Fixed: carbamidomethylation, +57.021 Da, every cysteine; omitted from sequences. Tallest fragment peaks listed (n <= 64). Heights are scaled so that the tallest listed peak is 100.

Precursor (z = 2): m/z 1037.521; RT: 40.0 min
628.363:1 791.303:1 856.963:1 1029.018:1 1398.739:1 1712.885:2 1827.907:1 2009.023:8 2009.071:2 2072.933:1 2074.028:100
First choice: M(+15.99)VDWQDGEEKVIIVGPN(+0.98)K
Est. probability: 0.80
Neutral mass: 2073.027 Da
Ions assigned: 628.363 y6, 791.303 b6, 1398.739 y13, 1712.885 y15, 1827.907 y16

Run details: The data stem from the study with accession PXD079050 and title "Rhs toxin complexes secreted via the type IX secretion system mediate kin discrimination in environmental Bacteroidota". Sample source (organism): Chryseobacterium nematophagum. Experimental condition: material: culture supernatant (secreted proteins); genotype: wild type; time: overnight culture; extract: TCA precipitation. enzyme=trypsin. Mass spectrometer used: timsTOF HT.